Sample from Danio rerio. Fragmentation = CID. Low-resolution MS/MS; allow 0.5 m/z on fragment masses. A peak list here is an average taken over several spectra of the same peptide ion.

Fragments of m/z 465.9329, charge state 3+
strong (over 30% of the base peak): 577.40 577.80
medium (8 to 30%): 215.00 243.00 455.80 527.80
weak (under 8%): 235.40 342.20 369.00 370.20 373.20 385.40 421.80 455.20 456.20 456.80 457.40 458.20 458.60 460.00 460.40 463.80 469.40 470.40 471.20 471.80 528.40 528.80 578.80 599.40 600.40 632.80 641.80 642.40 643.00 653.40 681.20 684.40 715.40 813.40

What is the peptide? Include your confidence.
LEVLKVDEPPTR
Confidence: very strong, 99%

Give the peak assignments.
577.40 y(10)²⁺, 527.80 y(9)²⁺, 243.00 b(2), 215.00 a(2), 463.80 b(8)²⁺, 470.40 y(4), 599.40 y(5), 373.20 y(3), 813.40 y(7), 342.20 b(3)

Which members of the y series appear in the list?
y3, y4, y5, y7, y9 and y10.

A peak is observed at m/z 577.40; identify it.
At m/z 577.40: y(10)²⁺, corresponding to the last 10 residues (VLKVDEPPTR), charge 2+.

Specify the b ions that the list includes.
b2, b3 and b8.